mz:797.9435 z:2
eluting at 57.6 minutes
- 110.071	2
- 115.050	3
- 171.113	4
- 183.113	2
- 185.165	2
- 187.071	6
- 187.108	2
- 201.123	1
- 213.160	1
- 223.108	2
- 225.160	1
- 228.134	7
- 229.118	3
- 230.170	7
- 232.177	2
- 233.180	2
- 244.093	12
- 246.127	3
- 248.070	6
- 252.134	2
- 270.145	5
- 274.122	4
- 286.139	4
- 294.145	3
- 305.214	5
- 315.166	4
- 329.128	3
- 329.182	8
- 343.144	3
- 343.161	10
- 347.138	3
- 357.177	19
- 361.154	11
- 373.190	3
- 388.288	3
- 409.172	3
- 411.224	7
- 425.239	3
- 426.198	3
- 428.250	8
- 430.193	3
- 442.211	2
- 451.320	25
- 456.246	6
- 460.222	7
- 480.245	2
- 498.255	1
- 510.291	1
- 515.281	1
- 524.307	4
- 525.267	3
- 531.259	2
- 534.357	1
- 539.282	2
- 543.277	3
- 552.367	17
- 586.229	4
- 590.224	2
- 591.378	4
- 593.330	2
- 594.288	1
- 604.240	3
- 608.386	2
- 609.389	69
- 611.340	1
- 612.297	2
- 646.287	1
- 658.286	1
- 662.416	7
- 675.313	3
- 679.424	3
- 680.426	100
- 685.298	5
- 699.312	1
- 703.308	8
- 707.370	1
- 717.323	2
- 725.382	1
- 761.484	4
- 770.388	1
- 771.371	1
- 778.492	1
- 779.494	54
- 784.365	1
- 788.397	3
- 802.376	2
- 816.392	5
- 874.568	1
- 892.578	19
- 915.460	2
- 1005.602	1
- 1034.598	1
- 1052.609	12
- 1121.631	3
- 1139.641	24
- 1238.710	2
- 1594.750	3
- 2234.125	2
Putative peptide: LGGEVSC[Carbamidomethyl]LVAGTK[TMTpro] - 99%
Elemental formula: C62[13C]7H120N16[15N]2O22S | Precursor error: +0.2 ppm | Bond coverage: 11 of 12 | Source protein: Electron transfer flavoprotein subunit alpha, mitochondrial (Etfa, P13803) | Taxon: Rattus norvegicus | Observed mass: 1593.872 Da
What each peak is:
451.320 y1
552.367 y2
609.389 y3
680.426 y4
779.494 y5
892.578 y6
1052.609 y7
1139.641 y8
1238.710 y9
171.113 b2
228.134 b3
357.177 b4
456.246 b5
543.277 b6
703.308 b7
816.392 b8
915.460 b9
534.357 y2-H2O
591.378 y3-H2O
662.416 y4-H2O
761.484 y5-H2O
874.568 y6-H2O
1034.598 y7-H2O
1121.631 y8-H2O
611.340 y9-NH3^2+
525.267 b6-H2O
685.298 b7-H2O
329.182 a4
428.250 a5
515.281 a6
675.313 a7
788.397 a8
115.050 internal GG
185.165 internal LV-CO
187.071 internal GE
187.108 internal VS
201.123 internal EV-CO
213.160 internal LV
229.118 internal EV
244.093 internal GGE
246.127 internal C[Carbamidomethyl]L-CO
248.070 internal SC[Carbamidomethyl]
274.122 internal C[Carbamidomethyl]L
286.139 internal GEV
329.128 internal VSC[Carbamidomethyl]-H2O
343.144 internal SC[Carbamidomethyl]L-H2O
343.161 internal GGEV
347.138 internal VSC[Carbamidomethyl]
361.154 internal SC[Carbamidomethyl]L
373.190 internal C[Carbamidomethyl]LV
460.222 internal VSC[Carbamidomethyl]L
305.214 whole tag

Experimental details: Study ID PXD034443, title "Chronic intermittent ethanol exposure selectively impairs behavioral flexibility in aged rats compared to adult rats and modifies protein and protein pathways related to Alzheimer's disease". The origin of the sample is Rattus norvegicus. The sample was digested using trypsin. Instrument for these spectra: Q Exactive HF.